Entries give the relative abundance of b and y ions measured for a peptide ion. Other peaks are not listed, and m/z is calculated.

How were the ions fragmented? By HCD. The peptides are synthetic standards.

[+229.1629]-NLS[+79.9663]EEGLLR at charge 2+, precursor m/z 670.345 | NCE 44
175.119	999	y1
288.203	110	y2
344.213	539	b1
401.287	30	y3
457.297	180	b2
458.309	420	y4
587.351	200	y5
716.394	40	y6

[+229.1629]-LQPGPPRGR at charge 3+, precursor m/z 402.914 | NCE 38
175.119	400	y1
232.140	90	y2
291.677	120	y5++
320.188	70	y6++
343.254	390	b1
368.714	430	y7++
432.744	100	y8++
471.313	999	b2
485.294	80	y4
568.366	50	b3
582.347	70	y5
625.387	300	b4
639.369	60	y6
736.421	240	y7

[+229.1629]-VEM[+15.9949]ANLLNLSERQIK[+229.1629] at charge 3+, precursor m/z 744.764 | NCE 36
329.239	787	b1
376.276	999	y1
387.263	605	y4++
458.281	636	b2
489.360	363	y2
495.301	121	y6++
551.843	151	y7++
605.317	91	b3
608.864	121	y8++
617.418	454	y3
665.406	182	y9++
721.948	182	y10++
773.519	91	y4
778.970	272	y11++
790.397	242	b5
808.437	61	b12++
814.488	575	y12++
903.481	242	b6
989.594	212	y6
1016.565	121	b7
1130.608	91	b8
1216.721	212	y8
1329.805	182	y9
1556.932	121	y11

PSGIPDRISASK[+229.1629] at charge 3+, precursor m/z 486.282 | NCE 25
185.092	90	b2
242.114	100	b3
355.198	130	b4
376.276	20	y1
445.785	50	y6++
463.308	20	y2
503.298	10	y7++
534.345	10	y3
551.825	999	y8++
608.367	30	y9++
621.377	10	y4
636.877	440	y10++
680.393	669	y11++

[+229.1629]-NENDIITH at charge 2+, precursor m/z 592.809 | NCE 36
156.077	470	y1
257.124	240	y2
344.213	30	b1
370.208	20	y3
473.256	60	b2
587.299	40	b3
702.326	999	b4
815.410	500	b5
928.494	240	b6
1029.541	60	b7

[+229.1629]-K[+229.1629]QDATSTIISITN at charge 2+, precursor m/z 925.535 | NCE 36
133.061	50	y1
234.108	180	y2
545.319	220	b6++
587.428	40	b1
595.843	999	b7++
652.385	749	b8++
708.927	310	b9++
715.487	20	b2
752.443	210	b10++
830.514	70	b3
901.551	20	b4
1002.598	30	b5
1089.630	30	b6
1190.678	50	b7
1303.762	50	b8
1416.846	20	b9
1503.878	10	b10

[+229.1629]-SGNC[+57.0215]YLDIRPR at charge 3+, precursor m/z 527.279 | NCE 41
175.119	170	y1
214.640	20	y3++
271.182	999	y4++
272.172	280	y2
317.202	50	b1
328.696	20	y5++
374.224	110	b2
428.273	20	y3
488.267	310	b3
541.357	140	y4
546.785	10	y8++
632.317	20	y10++
648.297	260	b4
654.832	10	b9++
656.384	50	y5
769.468	30	y6
811.361	90	b5
924.445	30	b6
932.531	10	y7
1039.472	140	b7

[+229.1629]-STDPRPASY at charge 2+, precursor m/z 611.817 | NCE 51
182.081	140	y1
269.113	200	y2
317.202	320	b1
340.150	30	y3
418.250	260	b2
437.203	180	y4
533.277	999	b3
593.304	50	y5
690.357	539	y6